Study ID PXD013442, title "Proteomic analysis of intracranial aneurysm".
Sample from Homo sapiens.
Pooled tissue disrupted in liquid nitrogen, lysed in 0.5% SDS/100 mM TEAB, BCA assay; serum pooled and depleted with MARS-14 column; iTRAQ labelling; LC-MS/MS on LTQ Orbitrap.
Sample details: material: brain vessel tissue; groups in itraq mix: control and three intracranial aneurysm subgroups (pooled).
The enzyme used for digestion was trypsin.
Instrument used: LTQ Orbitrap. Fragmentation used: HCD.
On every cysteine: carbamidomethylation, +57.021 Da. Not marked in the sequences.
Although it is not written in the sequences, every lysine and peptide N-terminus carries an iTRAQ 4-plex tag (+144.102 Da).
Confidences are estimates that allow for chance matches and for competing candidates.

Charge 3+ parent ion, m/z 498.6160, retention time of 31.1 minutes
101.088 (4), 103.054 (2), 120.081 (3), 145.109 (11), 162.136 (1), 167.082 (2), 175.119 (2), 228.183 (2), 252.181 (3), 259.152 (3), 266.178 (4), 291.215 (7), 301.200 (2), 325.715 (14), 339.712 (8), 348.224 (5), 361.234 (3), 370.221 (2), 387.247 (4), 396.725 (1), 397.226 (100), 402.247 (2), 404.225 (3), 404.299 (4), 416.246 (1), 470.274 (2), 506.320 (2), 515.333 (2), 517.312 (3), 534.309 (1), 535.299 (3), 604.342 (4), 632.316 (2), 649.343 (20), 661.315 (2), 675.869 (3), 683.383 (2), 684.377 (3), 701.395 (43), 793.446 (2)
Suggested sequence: NKFDPSLTQR - confident, 99%
Modifications: only the fixed ones | Elemental formula: C60[13C]6H108N18[15N]2O19 | Calculated mass: 1492.8242 Da | Intensity explained: 67% | Backbone bonds with an ion: 8 of 9 | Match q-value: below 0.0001 | Organism: Homo sapiens | Order not fixed by the main ion series: T8-Q9
Identified fragments:
120.081,imm. F
145.109,tag ion
175.119,y1
259.152,b1
266.178,b2^2+
339.712,b3^2+
397.226,b4^2+
404.225,y3
517.312,y4
535.299,int. KFD
604.342,y5
683.383,y6-H2O
701.395,y6
793.446,b4